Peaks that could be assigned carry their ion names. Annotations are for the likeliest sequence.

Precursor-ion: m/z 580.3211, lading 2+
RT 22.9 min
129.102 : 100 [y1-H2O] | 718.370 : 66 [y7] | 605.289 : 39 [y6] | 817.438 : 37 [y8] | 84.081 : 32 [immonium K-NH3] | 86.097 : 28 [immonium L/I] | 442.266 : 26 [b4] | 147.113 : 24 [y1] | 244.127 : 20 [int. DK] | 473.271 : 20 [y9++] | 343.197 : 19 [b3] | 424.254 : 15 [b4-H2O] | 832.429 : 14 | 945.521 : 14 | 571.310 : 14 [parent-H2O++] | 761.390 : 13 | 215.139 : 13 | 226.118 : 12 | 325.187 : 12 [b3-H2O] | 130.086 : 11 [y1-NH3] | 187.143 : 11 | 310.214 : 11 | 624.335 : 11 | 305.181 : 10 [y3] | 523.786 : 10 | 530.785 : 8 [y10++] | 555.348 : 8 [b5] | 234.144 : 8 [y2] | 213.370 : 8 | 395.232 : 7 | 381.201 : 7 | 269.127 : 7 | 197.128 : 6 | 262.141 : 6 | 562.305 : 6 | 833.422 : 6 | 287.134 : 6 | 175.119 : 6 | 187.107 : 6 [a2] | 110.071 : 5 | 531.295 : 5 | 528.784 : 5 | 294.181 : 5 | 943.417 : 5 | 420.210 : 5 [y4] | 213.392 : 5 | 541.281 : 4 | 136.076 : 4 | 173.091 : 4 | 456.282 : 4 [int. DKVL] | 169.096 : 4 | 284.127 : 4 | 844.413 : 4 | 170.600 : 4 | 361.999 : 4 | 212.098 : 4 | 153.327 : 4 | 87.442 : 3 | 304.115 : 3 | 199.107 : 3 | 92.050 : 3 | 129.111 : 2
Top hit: VDKVLGQDASK 0.99
PTMs: none; Monoisotopic mass: 1158.6245 Da; Precursor mass error: +2.8 ppm; Bond coverage: 9 of 10; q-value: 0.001; Neutral mass: 1158.628 Da; Order not shown by the fragments: G6-Q7

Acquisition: Species of origin: Maribacter sp. MAR_2009_72. Recorded for this sample: strain: MAR_2009_72 (DSM 29384); material: cells; medium: HaHa_100V with 0.3 g/L casamino acids; treatment: galactose; dose: 2 g/L; time: harvest at OD600 0.25. Protease: trypsin. Acquisition details: instrument Q Exactive HF, fragmentation HCD.